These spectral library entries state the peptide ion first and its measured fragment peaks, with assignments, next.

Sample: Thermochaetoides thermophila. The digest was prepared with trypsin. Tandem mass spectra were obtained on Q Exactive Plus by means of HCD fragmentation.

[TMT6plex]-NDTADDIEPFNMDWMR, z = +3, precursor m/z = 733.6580
> 861.377; I=100 "b6+"
> 1096.469; I=57 "y8+"
> 159.091; I=41 "W immonium"
> 790.925; I=41
> 697.886; I=31
> 790.423; I=29
> 376.275; I=25
> 697.381; I=23
> 852.348; I=22 "y6+"
> 1103.503; I=19 "b8+"
> 1049.477; I=19
> 604.835; I=18
> 492.238; I=17 "y3+"
> 950.408; I=17
> 604.333; I=17
> 999.416; I=16 "y7+"
> 230.170; I=16 "cleaved tag"
> 654.369; I=16
> 746.350; I=15 "b5+"
> 932.396; I=15
> 921.965; I=14
> 974.460; I=14 "b7+"
> 617.044; I=13
> 677.402; I=13
> 173.468; I=13
> 653.869; I=13
> 136.075; I=13
> 120.080; I=13 "F immonium"
> 248.180; I=12
> 659.730; I=12
> 560.287; I=11 "b3+"
> 849.359; I=11
> 631.323; I=11 "b4+"
> 643.324; I=11
> 217.133; I=11
> 847.469; I=10
> 562.376; I=10
> 1003.998; I=10
> 175.119; I=10 "y1+"
> 729.171; I=9
> 840.466; I=9
> 822.465; I=9
> 459.240; I=9 "b2+"
> 738.305; I=8 "y5+"
> 925.554; I=8
> 940.506; I=8
> 728.923; I=8
> 619.272; I=7
> 756.407; I=7
> 1003.495; I=7
> 607.264; I=7 "y4+"
> 606.366; I=7
> 720.318; I=6
> 846.963; I=6
> 728.671; I=6
> 618.279; I=6
> 466.701; I=6
> 647.371; I=6
> 548.738; I=6 "y8++"
> 102.055; I=5 "E immonium"
> 345.196; I=5
> 272.175; I=5
> 1031.465; I=5
> 505.316; I=5
Chance of being right: 0.98

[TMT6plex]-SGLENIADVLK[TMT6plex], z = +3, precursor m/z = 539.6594
> 730.392; I=100 "b5+"
> 489.358; I=54 "y2+"
> 376.275; I=38 "y1+"
> 703.454; I=38 "y4+"
> 616.349; I=25 "b4+"
> 1029.539; I=24 "b8+"
> 774.491; I=21 "y5+"
> 487.307; I=18 "b3+"
> 588.427; I=15 "y3+"
> 843.476; I=9 "b6+"
> 729.388; I=5
> 702.397; I=5 "a5+"
> 230.170; I=4 "cleaved tag"
> 422.241; I=4
> 365.699; I=4
> 308.678; I=4
> 815.481; I=4 "a6+"
> 399.730; I=3
> 374.223; I=3 "b2+"
> 914.514; I=3 "b7+"
> 187.107; I=3 "DV-CO internal"
> 173.465; I=3
> 488.356; I=2
> 226.081; I=2 "EN-H2O internal"
> 300.154; I=2 "GLE internal"
> 459.311; I=2 "a3+"
> 200.139; I=2
> 244.092; I=2 "EN internal"
> 1012.515; I=2 "b8-NH3+"
> 506.760; I=2
> 1128.612; I=2 "b9+"
> 588.357; I=2 "a4+"
> 408.244; I=1
> 673.387; I=1
> 457.760; I=1
> 294.144; I=1
> 175.119; I=1
> 756.481; I=1 "y5-H2O+"
> 286.139; I=1 "ADV internal"
> 375.271; I=1
> 664.849; I=1
> 713.370; I=1 "b5-NH3+"
> 712.382; I=1 "b5-H2O+"
> 215.102; I=1 "DV internal"
> 159.091; I=1
> 431.188; I=1
> 102.055; I=1 "E immonium"
> 702.454; I=1
Chance of being right: 0.99

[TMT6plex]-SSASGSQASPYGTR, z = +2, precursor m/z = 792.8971
> 1428.653; I=100
> 1427.651; I=97
> 173.470; I=85
> 1430.662; I=75
> 992.482; I=73 "b9+"
> 783.885; I=71 "precursor-H2O++"
> 230.169; I=48 "cleaved tag"
> 905.454; I=41 "b8+"
> 1110.521; I=40 "y11+"
> 1355.618; I=39
> 1268.580; I=39 "y13+"
> 175.118; I=32 "y1+"
> 834.414; I=31 "b7+"
> 576.278; I=27 "y5-NH3+"
> 1426.644; I=27
> 404.233; I=27 "b2+"
> 777.885; I=26
> 593.303; I=25 "y5+"
> 173.461; I=22
> 1410.646; I=21
> 475.268; I=21 "b3+"
> 317.202; I=21 "b1+"
> 1023.480; I=20 "y10+"
> 770.880; I=18
> 1181.549; I=17 "y12+"
> 680.332; I=16 "y6+"
> 751.373; I=14 "y7+"
> 966.464; I=14 "y9+"
> 964.484; I=14 "a9+"
> 762.374; I=14
> 619.323; I=13 "b5+"
> 974.472; I=13 "b9-H2O+"
> 316.160; I=13 "y3-NH3+"
> 447.274; I=12 "a3+"
> 533.267; I=12
> 706.353; I=12 "b6+"
> 761.877; I=10
> 289.206; I=10 "a1+"
> 562.301; I=10 "b4+"
> 774.885; I=10
> 663.308; I=9 "y6-NH3+"
> 768.882; I=9
> 175.156; I=8
> 554.106; I=8
> 233.127; I=8
> 318.143; I=8 "PYG internal"
> 789.902; I=8
> 1413.638; I=8
> 1409.644; I=8
> 1291.272; I=7
> 640.098; I=7
> 397.647; I=7
> 1223.262; I=7
> 844.417; I=7
> 877.456; I=7 "a8+"
> 158.115; I=7
> 1152.404; I=7
> 397.569; I=7
> 536.269; I=7
> 744.378; I=7
> 418.521; I=7
> 337.272; I=7
> 370.748; I=7
> 271.189; I=7
Chance of being right: 0.90